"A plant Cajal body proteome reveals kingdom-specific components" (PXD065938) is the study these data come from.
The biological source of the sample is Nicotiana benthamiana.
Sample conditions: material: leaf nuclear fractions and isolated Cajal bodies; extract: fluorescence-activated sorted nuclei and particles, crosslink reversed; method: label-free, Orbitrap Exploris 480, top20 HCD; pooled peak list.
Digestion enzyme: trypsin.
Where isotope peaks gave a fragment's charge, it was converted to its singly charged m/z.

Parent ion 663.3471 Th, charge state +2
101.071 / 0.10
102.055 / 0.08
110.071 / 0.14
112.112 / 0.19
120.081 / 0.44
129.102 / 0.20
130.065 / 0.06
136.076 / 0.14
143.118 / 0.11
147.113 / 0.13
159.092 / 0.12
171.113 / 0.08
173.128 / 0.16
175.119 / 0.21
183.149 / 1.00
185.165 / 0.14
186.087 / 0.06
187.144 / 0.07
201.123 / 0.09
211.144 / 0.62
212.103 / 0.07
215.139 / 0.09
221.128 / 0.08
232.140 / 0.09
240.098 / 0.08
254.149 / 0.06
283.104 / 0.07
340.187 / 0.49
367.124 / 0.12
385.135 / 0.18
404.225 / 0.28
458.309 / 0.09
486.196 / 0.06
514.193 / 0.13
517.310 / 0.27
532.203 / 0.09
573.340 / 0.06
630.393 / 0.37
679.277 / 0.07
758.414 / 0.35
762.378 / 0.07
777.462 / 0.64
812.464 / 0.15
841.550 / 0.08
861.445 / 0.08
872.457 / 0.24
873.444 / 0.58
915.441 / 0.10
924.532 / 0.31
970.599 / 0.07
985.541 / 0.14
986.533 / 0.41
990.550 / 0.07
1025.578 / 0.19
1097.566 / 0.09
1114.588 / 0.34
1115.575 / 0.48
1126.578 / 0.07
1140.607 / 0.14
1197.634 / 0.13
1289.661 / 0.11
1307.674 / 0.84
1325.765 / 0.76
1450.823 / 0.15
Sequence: QGDTFFLITQR - confident, 99%
Modified residues: none | Mass error: +1.6 ppm | Share of listed intensity explained: 26% | Neutral mass: 1324.680 Da | Stretches of unproven order: T9-Q10
Peak labels:
101.071 / 0.10 (a(1))
102.055 / 0.08 (none)
110.071 / 0.14 (none)
112.112 / 0.19 (none)
120.081 / 0.44 (immonium F)
129.102 / 0.20 (none)
130.065 / 0.06 (none)
136.076 / 0.14 (none)
143.118 / 0.11 (none)
147.113 / 0.13 (none)
159.092 / 0.12 (none)
171.113 / 0.08 (none)
173.128 / 0.16 (none)
175.119 / 0.21 (y(1))
183.149 / 1.00 (none)
185.165 / 0.14 (none)
186.087 / 0.06 (b(2))
187.144 / 0.07 (none)
201.123 / 0.09 (none)
211.144 / 0.62 (none)
212.103 / 0.07 (none)
215.139 / 0.09 (none)
221.128 / 0.08 (none)
232.140 / 0.09 (none)
240.098 / 0.08 (none)
254.149 / 0.06 (none)
283.104 / 0.07 (b(3)-H2O)
340.187 / 0.49 (none)
367.124 / 0.12 (none)
385.135 / 0.18 (b(4)-NH3)
404.225 / 0.28 (y(3))
458.309 / 0.09 (none)
486.196 / 0.06 (none)
514.193 / 0.13 (none)
517.310 / 0.27 (y(4))
532.203 / 0.09 (b(5)-NH3)
573.340 / 0.06 (none)
630.393 / 0.37 (y(5))
679.277 / 0.07 (b(6)-NH3)
758.414 / 0.35 (none)
762.378 / 0.07 (none)
777.462 / 0.64 (y(6))
812.464 / 0.15 (none)
841.550 / 0.08 (none)
861.445 / 0.08 (none)
872.457 / 0.24 (none)
873.444 / 0.58 (none)
915.441 / 0.10 (none)
924.532 / 0.31 (y(7))
970.599 / 0.07 (none)
985.541 / 0.14 (none)
986.533 / 0.41 (none)
990.550 / 0.07 (none)
1025.578 / 0.19 (y(8))
1097.566 / 0.09 (none)
1114.588 / 0.34 (none)
1115.575 / 0.48 (none)
1126.578 / 0.07 (none)
1140.607 / 0.14 (y(9))
1197.634 / 0.13 (y(10))
1289.661 / 0.11 (none)
1307.674 / 0.84 (none)
1325.765 / 0.76 (none)
1450.823 / 0.15 (none)